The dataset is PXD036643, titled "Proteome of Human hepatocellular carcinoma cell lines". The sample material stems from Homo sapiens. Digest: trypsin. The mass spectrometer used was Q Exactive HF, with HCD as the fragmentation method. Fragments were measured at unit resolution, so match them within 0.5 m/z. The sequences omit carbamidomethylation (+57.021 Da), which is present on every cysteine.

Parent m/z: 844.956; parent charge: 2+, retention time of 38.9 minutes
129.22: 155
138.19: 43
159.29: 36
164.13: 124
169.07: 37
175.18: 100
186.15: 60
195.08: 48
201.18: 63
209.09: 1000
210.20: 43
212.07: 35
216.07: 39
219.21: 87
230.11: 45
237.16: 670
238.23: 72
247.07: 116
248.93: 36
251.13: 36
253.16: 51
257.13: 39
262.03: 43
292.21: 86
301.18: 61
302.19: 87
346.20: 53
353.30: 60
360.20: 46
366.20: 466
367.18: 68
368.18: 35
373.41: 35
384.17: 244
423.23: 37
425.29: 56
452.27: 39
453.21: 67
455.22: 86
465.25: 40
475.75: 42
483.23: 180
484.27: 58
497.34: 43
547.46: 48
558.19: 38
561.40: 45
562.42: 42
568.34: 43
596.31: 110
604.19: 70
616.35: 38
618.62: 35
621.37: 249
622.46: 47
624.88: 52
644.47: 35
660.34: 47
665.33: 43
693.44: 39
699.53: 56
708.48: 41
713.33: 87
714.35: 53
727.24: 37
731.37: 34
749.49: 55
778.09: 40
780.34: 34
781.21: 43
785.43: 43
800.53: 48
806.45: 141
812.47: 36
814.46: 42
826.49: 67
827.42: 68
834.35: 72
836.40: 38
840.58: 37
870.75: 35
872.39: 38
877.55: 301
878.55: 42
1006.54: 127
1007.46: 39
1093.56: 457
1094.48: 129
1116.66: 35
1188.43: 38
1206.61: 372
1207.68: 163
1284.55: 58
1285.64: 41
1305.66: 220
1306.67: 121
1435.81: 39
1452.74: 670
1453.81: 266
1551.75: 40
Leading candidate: HVFVLSEAGKPVYSR - 0.99
Modified residues: none; Formula: C78H121N21O21; Calculated monoisotopic mass: 1687.9046 Da; Backbone bonds with an ion: 12 of 14; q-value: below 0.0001; Stretches of unproven order: H1-V2, P11-V12
Peak labels: 175.18 is y1, 209.09 is a2, 219.21 is b2-H2O, 237.16 is b2, 262.03 is y2, 366.20 is b3-H2O, 384.17 is b3, 425.29 is y3, 455.22 is a4, 465.25 is b4-H2O, 483.23 is b4, 484.27 is b4 isotope, 568.34 is a5, 596.31 is b5, 621.37 is y5, 622.46 is y5 isotope, 665.33 is b6-H2O, 731.37 is y6-H2O, 749.49 is y6, 806.45 is y7, 812.47 is b7, 877.55 is y8, 878.55 is y8 isotope, 1006.54 is y9, 1007.46 is y9 isotope, 1093.56 is y10, 1094.48 is y10 isotope, 1206.61 is y11, 1207.68 is y11 isotope, 1305.66 is y12, 1306.67 is y12 isotope, 1435.81 is y13-NH3, 1452.74 is y13, 1453.81 is y13 isotope